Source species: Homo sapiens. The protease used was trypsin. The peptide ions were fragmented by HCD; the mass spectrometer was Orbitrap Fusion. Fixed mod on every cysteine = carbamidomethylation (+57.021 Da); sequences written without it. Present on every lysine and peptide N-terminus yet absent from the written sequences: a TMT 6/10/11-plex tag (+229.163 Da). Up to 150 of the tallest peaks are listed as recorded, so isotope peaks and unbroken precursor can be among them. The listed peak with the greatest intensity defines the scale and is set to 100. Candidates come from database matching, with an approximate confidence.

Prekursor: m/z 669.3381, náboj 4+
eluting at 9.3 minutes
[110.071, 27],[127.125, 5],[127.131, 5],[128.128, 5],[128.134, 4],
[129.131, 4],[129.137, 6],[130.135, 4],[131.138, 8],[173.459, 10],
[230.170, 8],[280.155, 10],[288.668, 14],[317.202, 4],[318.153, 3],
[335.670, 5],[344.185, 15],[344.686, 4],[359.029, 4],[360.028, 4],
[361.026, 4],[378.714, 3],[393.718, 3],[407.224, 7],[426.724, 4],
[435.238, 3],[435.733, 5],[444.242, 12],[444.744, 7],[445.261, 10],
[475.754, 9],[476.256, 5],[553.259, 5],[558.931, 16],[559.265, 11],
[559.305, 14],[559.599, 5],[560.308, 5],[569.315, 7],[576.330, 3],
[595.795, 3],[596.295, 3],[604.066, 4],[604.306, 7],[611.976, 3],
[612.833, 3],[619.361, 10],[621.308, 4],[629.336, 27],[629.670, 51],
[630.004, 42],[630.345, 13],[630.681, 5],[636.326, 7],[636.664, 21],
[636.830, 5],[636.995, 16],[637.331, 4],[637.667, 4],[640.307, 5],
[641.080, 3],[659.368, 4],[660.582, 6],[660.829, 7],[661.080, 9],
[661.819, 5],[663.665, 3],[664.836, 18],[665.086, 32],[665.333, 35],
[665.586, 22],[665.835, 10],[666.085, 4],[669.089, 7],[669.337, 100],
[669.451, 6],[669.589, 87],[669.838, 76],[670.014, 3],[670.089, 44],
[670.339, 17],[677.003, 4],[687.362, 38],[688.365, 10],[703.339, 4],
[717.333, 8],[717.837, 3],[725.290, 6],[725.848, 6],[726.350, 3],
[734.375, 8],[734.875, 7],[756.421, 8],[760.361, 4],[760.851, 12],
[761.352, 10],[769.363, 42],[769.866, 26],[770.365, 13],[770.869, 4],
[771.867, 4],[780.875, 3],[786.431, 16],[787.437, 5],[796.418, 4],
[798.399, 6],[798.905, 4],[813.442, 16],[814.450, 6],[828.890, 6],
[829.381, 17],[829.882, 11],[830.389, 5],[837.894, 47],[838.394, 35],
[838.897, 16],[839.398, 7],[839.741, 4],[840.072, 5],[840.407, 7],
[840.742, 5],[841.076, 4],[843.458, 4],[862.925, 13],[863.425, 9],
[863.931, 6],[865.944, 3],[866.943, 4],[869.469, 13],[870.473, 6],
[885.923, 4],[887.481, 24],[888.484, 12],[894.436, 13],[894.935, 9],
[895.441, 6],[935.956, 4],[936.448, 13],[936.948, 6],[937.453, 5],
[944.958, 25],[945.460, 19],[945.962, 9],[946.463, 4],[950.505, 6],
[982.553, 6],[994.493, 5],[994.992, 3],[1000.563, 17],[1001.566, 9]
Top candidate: SQNQVTIHSQDQEHGHKEN (confidence 99%)
PTMs: only the fixed ones
Intensity explained: 75%
Bonds covered: 16 of 18
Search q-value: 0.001
Organism: Homo sapiens
Residues whose order the peaks leave open: K17-N19
Assigned peaks:
* 110.071 = Imm-H
* 127.125 = tag reporter
* 127.131 = tag reporter
* 128.128 = tag reporter
* 128.134 = tag reporter
* 129.131 = tag reporter
* 129.137 = tag reporter
* 130.135 = tag reporter
* 131.138 = tag reporter
* 230.170 = cleaved tag
* 317.202 = b1
* 378.714 = y4^2
* 407.224 = y5^2
* 445.261 = b2
* 475.754 = y6^2
* 476.256 = y6^2+i
* 558.931 = y12^3
* 559.265 = y12^3+i
* 559.305 = b3
* 559.599 = y12^3+2i
* 560.308 = b3+i
* 569.315 = b8^2
* 595.795 = y8-NH3^2
* 596.295 = y8-NH3^2+i
* 604.306 = y8^2
* 612.833 = b9^2
* 619.361 = y3
* 621.308 = b14^3
* 640.307 = b15^3
* 659.368 = a4
* 661.819 = y9^2
* 664.836 = p-H2O^4
* 665.086 = p-NH3^4
* 665.333 = p-NH3^4+i
* 665.586 = p-NH3^4+2i
* 665.835 = p-NH3^4+3i
* 669.337 = p^4
* 669.589 = p^4+i
* 669.838 = p^4+2i
* 670.089 = p^4+3i
* 687.362 = b4
* 688.365 = b4+i
* 717.333 = y10-NH3^2
* 717.837 = y10-NH3^2+i
* 725.848 = y10^2
* 726.350 = y10^2+i
* 734.375 = b11^2
* 734.875 = b11^2+i
* 756.421 = y4
* 760.361 = y11-H2O^2
* 760.851 = y11-NH3^2
* 761.352 = y11-NH3^2+i
* 769.363 = y11^2
* 769.866 = y11^2+i
* 770.365 = y11^2+2i
* 770.869 = y11^2+3i
* 786.431 = b5
* 787.437 = b5+i
* 796.418 = y5-NH3
* 798.399 = b12^2
* 798.905 = b12^2+i
* 813.442 = y5
* 814.450 = y5+i
* 828.890 = y12-H2O^2
* 829.381 = y12-NH3^2
* 829.882 = y12-NH3^2+i
* 830.389 = y12-NH3^2+2i
* 837.894 = y12^2
* 838.394 = y12^2+i
* 838.897 = y12^2+2i
* 839.398 = y12^2+3i
* 862.925 = b13^2
* 863.425 = b13^2+i
* 863.931 = b13^2+2i
* 869.469 = b6-H2O
* 870.473 = b6-H2O+i
* 885.923 = y13-NH3^2
* 887.481 = b6
* 888.484 = b6+i
* 894.436 = y13^2
* 894.935 = y13^2+i
* 895.441 = y13^2+2i
* 935.956 = y14-H2O^2
* 936.448 = y14-NH3^2
* 936.948 = y14-NH3^2+i
* 937.453 = y14-NH3^2+2i
* 944.958 = y14^2
* 945.460 = y14^2+i
* 945.962 = y14^2+2i
* 946.463 = y14^2+3i
* 950.505 = y6
* 982.553 = b7-H2O
* 994.493 = y15^2
* 994.992 = y15^2+i
* 1000.563 = b7
* 1001.566 = b7+i